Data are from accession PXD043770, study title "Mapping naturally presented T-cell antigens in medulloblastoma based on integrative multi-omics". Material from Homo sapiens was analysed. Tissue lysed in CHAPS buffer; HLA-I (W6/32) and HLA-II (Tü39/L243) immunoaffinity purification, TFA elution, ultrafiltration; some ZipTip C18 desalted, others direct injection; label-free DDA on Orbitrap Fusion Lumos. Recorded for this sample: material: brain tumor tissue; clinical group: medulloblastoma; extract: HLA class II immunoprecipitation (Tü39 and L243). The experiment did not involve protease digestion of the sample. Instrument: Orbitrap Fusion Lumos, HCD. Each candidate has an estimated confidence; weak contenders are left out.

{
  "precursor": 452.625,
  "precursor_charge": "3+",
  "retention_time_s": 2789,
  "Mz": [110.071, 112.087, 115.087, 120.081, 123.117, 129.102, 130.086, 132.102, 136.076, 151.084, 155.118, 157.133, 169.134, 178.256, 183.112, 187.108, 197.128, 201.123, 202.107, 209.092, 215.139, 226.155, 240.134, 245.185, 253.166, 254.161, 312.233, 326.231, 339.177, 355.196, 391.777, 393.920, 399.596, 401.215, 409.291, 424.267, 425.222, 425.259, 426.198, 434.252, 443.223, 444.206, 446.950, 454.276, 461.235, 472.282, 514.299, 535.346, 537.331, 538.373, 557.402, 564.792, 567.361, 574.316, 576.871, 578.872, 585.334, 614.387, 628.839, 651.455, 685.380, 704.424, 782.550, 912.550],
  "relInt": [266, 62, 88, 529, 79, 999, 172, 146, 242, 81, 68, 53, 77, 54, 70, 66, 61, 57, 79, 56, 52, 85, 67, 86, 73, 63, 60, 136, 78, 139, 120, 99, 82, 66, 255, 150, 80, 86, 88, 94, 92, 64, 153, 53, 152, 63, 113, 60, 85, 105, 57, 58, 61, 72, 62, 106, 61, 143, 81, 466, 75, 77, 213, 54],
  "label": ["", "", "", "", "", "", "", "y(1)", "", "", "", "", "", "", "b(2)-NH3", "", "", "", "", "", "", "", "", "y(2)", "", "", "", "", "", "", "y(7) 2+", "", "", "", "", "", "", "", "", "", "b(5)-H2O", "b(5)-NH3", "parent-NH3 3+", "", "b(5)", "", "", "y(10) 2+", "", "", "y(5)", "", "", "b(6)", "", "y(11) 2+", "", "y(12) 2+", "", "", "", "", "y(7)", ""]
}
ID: KASSSLPKKLALL
Assignment confidence: firm, 99%
Alternative assignments: n/a
Modified residues: none; Elemental formula: C62H114N16O17; Calculated mass: 1354.8548 Da; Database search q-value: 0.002; Source protein: Leydig cell tumor 10 kDa protein homolog (C19orf53, Q9UNZ5); Position in protein: 68-80; Stretches of unproven order: P7-K8, K9-A11